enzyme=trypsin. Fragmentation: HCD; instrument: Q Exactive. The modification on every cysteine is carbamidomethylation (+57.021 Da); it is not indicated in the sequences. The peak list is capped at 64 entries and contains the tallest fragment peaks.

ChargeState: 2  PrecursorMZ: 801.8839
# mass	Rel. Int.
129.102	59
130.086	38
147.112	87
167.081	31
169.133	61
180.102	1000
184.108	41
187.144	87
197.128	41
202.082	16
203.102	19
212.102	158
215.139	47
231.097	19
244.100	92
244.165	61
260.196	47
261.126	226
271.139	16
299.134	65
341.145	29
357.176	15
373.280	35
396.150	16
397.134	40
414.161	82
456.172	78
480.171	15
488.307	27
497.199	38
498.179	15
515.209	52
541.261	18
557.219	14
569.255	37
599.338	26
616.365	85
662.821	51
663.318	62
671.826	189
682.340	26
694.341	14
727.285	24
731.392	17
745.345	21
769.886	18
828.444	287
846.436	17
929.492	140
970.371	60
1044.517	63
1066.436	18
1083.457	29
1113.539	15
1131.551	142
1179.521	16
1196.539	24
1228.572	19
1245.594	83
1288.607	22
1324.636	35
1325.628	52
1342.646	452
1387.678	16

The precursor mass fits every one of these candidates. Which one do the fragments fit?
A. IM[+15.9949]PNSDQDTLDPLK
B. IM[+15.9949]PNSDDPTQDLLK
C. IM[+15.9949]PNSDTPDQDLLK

Chosen: C (IM[+15.9949]PNSDTPDQDLLK). Matched ions (b and y): 10 for A, 13 for B and 15 for C.

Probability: 99%
Peak identities: y1 147.112 | y2 260.196 | y3 373.280 | y4 488.307 | y5 616.365 | y6 731.392 | y7 828.444 | y8 929.492 | y9 1044.517 | y10 1131.551 | y11 1245.594 | y12 1342.646 | y12^2+ 671.826 | y13^2+ 745.345 | b2 261.126 | y1-H2O 129.102 | y1-NH3 130.086 | y5-NH3 599.338 | y10-H2O 1113.539 | y11-NH3 1228.572 | y12-H2O 1324.636 | y12-NH3 1325.628 | y12-H2O^2+ 662.821 | y12-NH3^2+ 663.318 | b2-CH4SO 197.128 | b9-NH3 970.371 | parent-CH4SO^2+ 769.886 | internal PN-CO 184.108 | internal NS 202.082 | internal PN 212.102 | internal PNS 299.134 | internal PDQ 341.145 | internal QDL 357.176 | internal PNSD 414.161 | internal PDQD 456.172 | internal PNSDT 515.209 | internal PDQDL 569.255 | internal PDQDLL 682.340